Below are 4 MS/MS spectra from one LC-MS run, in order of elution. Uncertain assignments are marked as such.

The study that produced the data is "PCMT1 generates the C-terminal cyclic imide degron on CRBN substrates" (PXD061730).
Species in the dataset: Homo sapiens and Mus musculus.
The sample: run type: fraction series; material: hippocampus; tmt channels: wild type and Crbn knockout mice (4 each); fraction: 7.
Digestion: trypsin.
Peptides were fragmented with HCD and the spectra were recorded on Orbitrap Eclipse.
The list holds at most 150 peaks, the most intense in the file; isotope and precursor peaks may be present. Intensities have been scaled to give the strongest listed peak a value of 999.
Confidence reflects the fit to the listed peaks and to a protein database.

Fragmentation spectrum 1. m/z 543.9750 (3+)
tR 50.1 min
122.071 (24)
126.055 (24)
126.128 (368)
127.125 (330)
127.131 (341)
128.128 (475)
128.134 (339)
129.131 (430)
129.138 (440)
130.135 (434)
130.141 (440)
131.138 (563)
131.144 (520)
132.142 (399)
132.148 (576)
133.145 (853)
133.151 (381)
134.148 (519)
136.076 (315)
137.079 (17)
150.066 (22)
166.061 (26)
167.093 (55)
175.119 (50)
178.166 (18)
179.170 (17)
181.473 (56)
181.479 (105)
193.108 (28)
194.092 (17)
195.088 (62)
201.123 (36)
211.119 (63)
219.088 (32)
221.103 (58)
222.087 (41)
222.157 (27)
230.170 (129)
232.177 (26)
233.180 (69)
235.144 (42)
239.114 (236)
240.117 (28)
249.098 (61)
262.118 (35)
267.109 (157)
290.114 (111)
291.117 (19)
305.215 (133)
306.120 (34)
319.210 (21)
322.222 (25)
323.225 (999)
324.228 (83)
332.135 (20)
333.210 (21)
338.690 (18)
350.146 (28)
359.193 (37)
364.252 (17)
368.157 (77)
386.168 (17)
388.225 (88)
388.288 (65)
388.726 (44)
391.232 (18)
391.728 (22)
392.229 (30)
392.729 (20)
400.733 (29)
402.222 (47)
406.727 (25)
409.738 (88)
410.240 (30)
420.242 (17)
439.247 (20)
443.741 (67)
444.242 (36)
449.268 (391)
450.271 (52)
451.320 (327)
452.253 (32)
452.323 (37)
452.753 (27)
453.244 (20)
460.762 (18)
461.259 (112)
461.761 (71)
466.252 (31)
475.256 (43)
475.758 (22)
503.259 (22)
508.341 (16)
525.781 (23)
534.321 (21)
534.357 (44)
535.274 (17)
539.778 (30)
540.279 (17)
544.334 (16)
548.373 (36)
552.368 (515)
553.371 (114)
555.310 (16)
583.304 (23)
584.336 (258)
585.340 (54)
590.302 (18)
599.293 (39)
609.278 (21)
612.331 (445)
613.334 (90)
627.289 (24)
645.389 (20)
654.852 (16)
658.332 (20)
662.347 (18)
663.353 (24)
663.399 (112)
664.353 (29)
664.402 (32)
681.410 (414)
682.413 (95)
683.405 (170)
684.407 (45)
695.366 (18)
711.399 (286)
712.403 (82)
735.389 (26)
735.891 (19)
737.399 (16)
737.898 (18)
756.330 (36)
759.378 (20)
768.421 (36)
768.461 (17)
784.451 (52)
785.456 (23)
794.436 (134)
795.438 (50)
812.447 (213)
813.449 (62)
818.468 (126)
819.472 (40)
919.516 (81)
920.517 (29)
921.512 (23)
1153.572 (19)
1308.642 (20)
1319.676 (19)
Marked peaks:
  451.320 y1 +K[TMTpro]
  552.368 y2 +T
  681.410 y3 +E
  818.468 y4 +H
  409.738 y4^2+
  919.516 y5 +T
  449.268 b2 +[TMTpro]-GS
  612.331 b3 +Y
  711.399 b4 +V
  812.447 b5 +T
  475.256 b6^2+ +H
  539.778 b7^2+ +E
  590.302 b8^2+ +T
  534.357 y2-H2O
  663.399 y3-H2O
  400.733 y4-H2O^2+
  794.436 b5-H2O
  466.252 b6-H2O^2+
  584.336 a3
  683.405 a4
  784.451 a5
  201.123 int. VT
  211.119 int. TH-CO
  221.103 int. TH-H2O
  239.114 int. TH
  249.098 int. HE-H2O
  267.109 int. HE
  350.146 int. THE-H2O
  368.157 int. THE
  136.076 imm(Y)
  305.215 whole tag
  126.128 tag reporter
  127.125 tag reporter
  127.131 tag reporter
  128.128 tag reporter
  128.134 tag reporter
  129.131 tag reporter
  129.138 tag reporter
  130.135 tag reporter
  130.141 tag reporter
  131.138 tag reporter
  131.144 tag reporter
  132.142 tag reporter
  132.148 tag reporter
  133.145 tag reporter
  133.151 tag reporter
  134.148 tag reporter
  137.079 imm(Y) 13C
  240.117 int. TH 13C
  410.240 y4^2+ 13C
  450.271 b2 13C
  452.323 y1 13C
  475.758 b6^2+ 13C
  540.279 b7^2+ 13C
  553.371 y2 13C
  585.340 a3 13C
  613.334 b3 13C
  664.402 y3-H2O 13C
  682.413 y3 13C
  684.407 a4 13C
  712.403 b4 13C
  785.456 a5 13C
  795.438 b5-H2O 13C
  813.449 b5 13C
  819.472 y4 13C
  920.517 y5 13C
ID: [TMTpro]-GSYVTHETK[TMTpro]
Match confidence: confident
Formula: C60[13C]14H118N14[15N]4O22 | Monoisotopic mass: 1628.9019 Da | Neutral mass: 1628.903 Da | Termini: one end was not made by the enzyme

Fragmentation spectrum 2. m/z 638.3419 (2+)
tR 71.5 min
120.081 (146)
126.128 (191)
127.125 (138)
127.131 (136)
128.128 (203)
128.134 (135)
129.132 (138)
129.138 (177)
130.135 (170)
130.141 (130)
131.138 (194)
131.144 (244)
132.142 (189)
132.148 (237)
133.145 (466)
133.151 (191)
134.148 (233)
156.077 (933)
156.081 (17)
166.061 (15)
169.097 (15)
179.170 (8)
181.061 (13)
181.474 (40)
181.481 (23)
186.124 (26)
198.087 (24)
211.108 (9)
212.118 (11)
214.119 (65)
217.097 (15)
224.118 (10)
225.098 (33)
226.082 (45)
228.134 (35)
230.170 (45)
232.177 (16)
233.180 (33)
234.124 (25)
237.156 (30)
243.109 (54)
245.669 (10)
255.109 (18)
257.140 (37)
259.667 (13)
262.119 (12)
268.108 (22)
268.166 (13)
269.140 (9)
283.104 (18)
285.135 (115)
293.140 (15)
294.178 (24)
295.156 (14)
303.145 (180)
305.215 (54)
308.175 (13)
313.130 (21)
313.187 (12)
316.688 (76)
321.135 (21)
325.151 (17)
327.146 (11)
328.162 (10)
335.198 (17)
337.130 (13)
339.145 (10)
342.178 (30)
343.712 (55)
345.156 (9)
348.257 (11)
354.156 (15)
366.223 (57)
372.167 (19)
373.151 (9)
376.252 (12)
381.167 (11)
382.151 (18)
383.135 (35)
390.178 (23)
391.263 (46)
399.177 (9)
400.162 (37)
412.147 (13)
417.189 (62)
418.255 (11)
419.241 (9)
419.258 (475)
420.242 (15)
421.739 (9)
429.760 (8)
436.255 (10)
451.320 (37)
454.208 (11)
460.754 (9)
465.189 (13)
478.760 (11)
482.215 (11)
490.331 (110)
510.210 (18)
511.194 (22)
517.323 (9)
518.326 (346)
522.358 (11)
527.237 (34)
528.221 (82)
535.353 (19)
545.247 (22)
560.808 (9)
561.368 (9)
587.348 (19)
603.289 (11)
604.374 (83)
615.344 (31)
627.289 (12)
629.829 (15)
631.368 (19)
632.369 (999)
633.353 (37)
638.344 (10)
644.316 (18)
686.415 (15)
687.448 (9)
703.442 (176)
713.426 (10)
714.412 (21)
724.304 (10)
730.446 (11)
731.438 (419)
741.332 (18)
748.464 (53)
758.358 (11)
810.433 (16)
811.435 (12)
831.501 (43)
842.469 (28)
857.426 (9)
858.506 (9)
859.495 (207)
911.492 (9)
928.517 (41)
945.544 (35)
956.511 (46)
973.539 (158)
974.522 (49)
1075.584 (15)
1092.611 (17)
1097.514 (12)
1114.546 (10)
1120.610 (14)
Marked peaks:
  156.077 y1 +H
  303.145 y2 +F
  417.189 y3 +N
  545.247 y4 +Q
  644.316 y5 +V
  758.358 y6 +N
  857.426 y7 +V
  419.258 b1 +[TMTpro]-N
  518.326 b2 +V
  632.369 b3 +N
  731.438 b4 +V
  859.495 b5 +Q
  973.539 b6 +N
  1120.610 b7 +F
  285.135 y2-H2O
  399.177 y3-H2O
  400.162 y3-NH3
  527.237 y4-H2O
  528.221 y4-NH3
  627.289 y5-NH3
  741.332 y6-NH3
  615.344 b3-NH3
  713.426 b4-H2O
  714.412 b4-NH3
  842.469 b5-NH3
  956.511 b6-NH3
  391.263 a1
  490.331 a2
  604.374 a3
  703.442 a4
  831.501 a5
  945.544 a6
  1092.611 a7
  629.829 precursor-NH3^2+
  638.344 precursor^2+
  186.124 int. VN-CO
  214.119 int. VN
  228.134 int. VQ
  234.124 int. NF-CO
  243.109 int. QN
  262.119 int. NF
  313.187 int. VNV
  342.178 int. NVQ
  390.178 int. QNF
  120.081 imm(F)
  305.215 whole tag
  126.128 tag reporter
  127.125 tag reporter
  127.131 tag reporter
  128.128 tag reporter
  128.134 tag reporter
  129.132 tag reporter
  129.138 tag reporter
  130.135 tag reporter
  130.141 tag reporter
  131.138 tag reporter
  131.144 tag reporter
  132.142 tag reporter
  132.148 tag reporter
  133.145 tag reporter
  133.151 tag reporter
  134.148 tag reporter
ID: [TMTpro]-NVNVQNFH
Match confidence: confident
Formula: C50[13C]7H87N15[15N]2O16 | Monoisotopic mass: 1274.6692 Da | Neutral mass: 1274.669 Da | Termini: one end was not made by the enzyme

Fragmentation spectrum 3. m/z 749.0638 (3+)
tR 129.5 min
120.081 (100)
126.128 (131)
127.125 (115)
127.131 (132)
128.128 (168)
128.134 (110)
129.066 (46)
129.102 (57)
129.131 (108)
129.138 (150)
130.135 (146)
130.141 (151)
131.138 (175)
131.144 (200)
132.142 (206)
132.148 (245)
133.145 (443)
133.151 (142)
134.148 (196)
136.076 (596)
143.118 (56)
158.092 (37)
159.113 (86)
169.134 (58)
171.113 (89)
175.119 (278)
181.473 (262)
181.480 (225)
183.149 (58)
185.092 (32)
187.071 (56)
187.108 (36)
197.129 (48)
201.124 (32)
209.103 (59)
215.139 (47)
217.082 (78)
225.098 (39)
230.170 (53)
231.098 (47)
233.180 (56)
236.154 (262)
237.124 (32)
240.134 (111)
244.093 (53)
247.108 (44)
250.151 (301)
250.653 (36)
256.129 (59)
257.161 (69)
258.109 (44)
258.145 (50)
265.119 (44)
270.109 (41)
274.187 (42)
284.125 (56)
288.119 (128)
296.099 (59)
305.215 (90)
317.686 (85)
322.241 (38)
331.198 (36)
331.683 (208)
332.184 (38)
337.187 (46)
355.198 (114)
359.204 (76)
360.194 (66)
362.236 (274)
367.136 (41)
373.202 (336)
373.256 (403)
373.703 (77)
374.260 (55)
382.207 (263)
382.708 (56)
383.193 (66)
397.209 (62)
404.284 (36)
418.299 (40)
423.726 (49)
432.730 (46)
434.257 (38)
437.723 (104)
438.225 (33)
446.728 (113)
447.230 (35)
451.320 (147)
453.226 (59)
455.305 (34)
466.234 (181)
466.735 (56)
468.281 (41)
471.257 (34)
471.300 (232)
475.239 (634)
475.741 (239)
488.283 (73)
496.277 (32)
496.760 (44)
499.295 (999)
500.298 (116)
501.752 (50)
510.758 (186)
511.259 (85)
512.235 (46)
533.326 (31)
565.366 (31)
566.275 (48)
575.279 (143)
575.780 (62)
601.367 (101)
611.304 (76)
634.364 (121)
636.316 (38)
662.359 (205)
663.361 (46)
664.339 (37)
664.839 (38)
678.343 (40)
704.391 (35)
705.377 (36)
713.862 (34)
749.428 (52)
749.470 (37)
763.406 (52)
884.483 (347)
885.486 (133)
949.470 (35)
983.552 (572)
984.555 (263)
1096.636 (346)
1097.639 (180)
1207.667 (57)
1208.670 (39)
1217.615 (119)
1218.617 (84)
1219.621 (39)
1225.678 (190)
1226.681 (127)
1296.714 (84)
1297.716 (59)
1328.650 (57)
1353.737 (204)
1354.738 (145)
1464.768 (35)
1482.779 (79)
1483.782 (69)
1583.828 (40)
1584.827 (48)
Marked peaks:
  175.119 y1 +R
  274.187 y2 +V
  373.256 y3 +V
  488.283 y4 +D
  601.367 y5 +L
  884.483 y8 +DS[Dehydrated]V
  983.552 y9 +V
  1096.636 y10 +L
  1225.678 y11 +E
  1296.714 y12 +A
  1353.737 y13 +G
  1482.779 y14 +E
  1583.828 y15 +T
  362.236 b1 +[TMTpro]-G
  499.295 b2 +H
  250.151 b2^2+
  662.359 b3 +Y
  331.683 b3^2+
  763.406 b4 +T
  382.207 b4^2+
  446.728 b5^2+ +E
  949.470 b6 +G
  475.239 b6^2+
  510.758 b7^2+ +A
  575.279 b8^2+ +E
  158.092 y1-NH3
  257.161 y2-NH3
  471.257 y4-NH3
  1207.667 y11-H2O
  1464.768 y14-H2O
  373.202 b4-H2O^2+
  437.723 b5-H2O^2+
  466.234 b6-H2O^2+
  501.752 b7-H2O^2+
  566.275 b8-H2O^2+
  471.300 a2
  634.364 a3
  129.066 int. GA
  187.071 int. EG
  231.098 int. TE
  237.124 int. YT-CO
  247.108 int. YT-H2O
  258.109 int. EGA
  265.119 int. YT
  270.109 int. TEG-H2O
  284.125 int. VDS[Dehydrated]
  288.119 int. TEG
  383.193 int. VDS[Dehydrated]V
  397.209 int. LVDS[Dehydrated]
  136.076 imm(Y)
  305.215 whole tag
  126.128 tag reporter
  127.125 tag reporter
  127.131 tag reporter
  128.128 tag reporter
  128.134 tag reporter
  129.131 tag reporter
  129.138 tag reporter
  130.135 tag reporter
  130.141 tag reporter
  131.138 tag reporter
  131.144 tag reporter
  132.142 tag reporter
  132.148 tag reporter
  133.145 tag reporter
  133.151 tag reporter
  134.148 tag reporter
  250.653 b2^2+ 13C
  332.184 b3^2+ 13C
  373.703 b4-H2O^2+ 13C
  374.260 y3 13C
  382.708 b4^2+ 13C
  438.225 b5-H2O^2+ 13C
  447.230 b5^2+ 13C
  466.735 b6-H2O^2+ 13C
  475.741 b6^2+ 13C
  500.298 b2 13C
  511.259 b7^2+ 13C
  575.780 b8^2+ 13C
  663.361 b3 13C
  885.486 y8 13C
  984.555 y9 13C
  1097.639 y10 13C
  1208.670 y11-H2O 13C
  1226.681 y11 13C
  1297.716 y12 13C
  1354.738 y13 13C
  1483.782 y14 13C
  1584.827 y15 13C
ID: [TMTpro]-GHYTEGAELVDS[Dehydrated]VLDVVR
Match confidence: possible
Close rivals: [TMTpro]-GHYTEGAELVD[Dehydrated]SVLDVVR [unlikely]
Too few site-determining ions to place the modification firmly.
Neutral mass: 2244.170 Da

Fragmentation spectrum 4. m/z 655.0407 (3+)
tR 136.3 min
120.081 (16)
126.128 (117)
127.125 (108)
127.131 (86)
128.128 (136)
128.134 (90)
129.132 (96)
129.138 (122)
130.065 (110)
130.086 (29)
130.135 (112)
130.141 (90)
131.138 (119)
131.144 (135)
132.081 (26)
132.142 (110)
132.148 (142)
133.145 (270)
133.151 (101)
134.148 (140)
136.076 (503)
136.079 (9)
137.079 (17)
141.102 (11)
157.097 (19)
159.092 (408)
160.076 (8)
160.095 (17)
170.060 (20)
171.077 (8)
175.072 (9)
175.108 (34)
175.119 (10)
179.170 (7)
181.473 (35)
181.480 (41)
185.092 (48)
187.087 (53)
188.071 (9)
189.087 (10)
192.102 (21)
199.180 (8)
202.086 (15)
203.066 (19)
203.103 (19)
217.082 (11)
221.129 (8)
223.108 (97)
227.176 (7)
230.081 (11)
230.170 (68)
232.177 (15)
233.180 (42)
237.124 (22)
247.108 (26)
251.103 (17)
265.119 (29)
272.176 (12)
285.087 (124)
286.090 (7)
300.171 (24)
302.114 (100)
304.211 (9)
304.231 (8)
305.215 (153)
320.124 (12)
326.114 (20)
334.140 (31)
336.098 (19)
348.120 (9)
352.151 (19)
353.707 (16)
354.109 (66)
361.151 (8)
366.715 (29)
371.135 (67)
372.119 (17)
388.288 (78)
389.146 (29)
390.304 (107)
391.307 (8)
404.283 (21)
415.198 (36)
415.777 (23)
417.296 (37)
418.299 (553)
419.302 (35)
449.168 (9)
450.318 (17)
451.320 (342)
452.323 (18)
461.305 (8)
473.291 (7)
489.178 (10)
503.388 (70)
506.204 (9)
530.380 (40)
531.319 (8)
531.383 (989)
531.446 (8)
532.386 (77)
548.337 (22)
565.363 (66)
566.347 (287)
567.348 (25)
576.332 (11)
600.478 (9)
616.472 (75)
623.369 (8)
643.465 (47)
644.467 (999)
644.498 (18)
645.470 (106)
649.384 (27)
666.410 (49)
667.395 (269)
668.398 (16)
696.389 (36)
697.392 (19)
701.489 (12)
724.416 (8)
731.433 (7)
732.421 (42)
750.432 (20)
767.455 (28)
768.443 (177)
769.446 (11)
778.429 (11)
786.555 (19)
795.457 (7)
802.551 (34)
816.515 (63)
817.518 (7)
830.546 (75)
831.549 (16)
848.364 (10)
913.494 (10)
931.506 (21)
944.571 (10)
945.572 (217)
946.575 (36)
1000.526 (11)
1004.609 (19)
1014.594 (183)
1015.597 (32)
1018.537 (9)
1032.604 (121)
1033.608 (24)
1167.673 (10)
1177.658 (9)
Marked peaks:
  451.320 y1 +K[TMTpro]
  566.347 y2 +N[Deamidated]
  667.395 y3 +T
  768.443 y4 +T
  931.506 y5 +Y
  1018.537 y6 +S
  418.299 b1 +[TMTpro]-L
  531.383 b2 +I
  644.467 b3 +I
  830.546 b4 +W
  945.572 b5 +D
  1032.604 b6 +S
  548.337 y2-H2O
  649.384 y3-H2O
  750.432 y4-H2O
  913.494 y5-H2O
  1000.526 y6-H2O
  1014.594 b6-H2O
  1177.658 b7-H2O
  390.304 a1
  503.388 a2
  616.472 a3
  802.551 a4
  1004.609 a6
  175.072 int. DS-CO
  175.108 int. TT-CO
  185.092 int. TT-H2O
  189.087 int. TN[Deamidated]-CO
  199.180 int. II-CO
  203.066 int. DS
  203.103 int. TT
  217.082 int. TN[Deamidated]
  223.108 int. SY-CO
  227.176 int. II
  237.124 int. YT-CO
  247.108 int. YT-H2O
  251.103 int. SY
  265.119 int. YT
  272.176 int. IW-CO
  300.171 int. IW
  302.114 int. WD
  334.140 int. SYT-H2O
  352.151 int. SYT
  371.135 int. WDS-H2O
  389.146 int. WDS
  415.198 int. IWD
  136.076 imm(Y)
  159.092 imm(W)
  305.215 whole tag
  126.128 tag reporter
  127.125 tag reporter
  127.131 tag reporter
  128.128 tag reporter
  128.134 tag reporter
  129.132 tag reporter
  129.138 tag reporter
  130.135 tag reporter
  130.141 tag reporter
  131.138 tag reporter
  131.144 tag reporter
  132.142 tag reporter
  132.148 tag reporter
  133.145 tag reporter
  133.151 tag reporter
  134.148 tag reporter
  137.079 imm(Y) 13C
  160.095 imm(W) 13C
  391.307 a1 13C
  419.302 b1 13C
  452.323 y1 13C
  532.386 b2 13C
  567.348 y2 13C
  645.470 b3 13C
  668.398 y3 13C
  769.446 y4 13C
  831.549 b4 13C
  946.575 b5 13C
  1015.597 b6-H2O 13C
  1033.608 b6 13C
ID: [TMTpro]-LIIWDSYTTN[Deamidated]K[TMTpro]
Match confidence: probable
Formula: C79[13C]14H145N15[15N]4O26 | Monoisotopic mass: 1962.0959 Da | Neutral mass: 1962.100 Da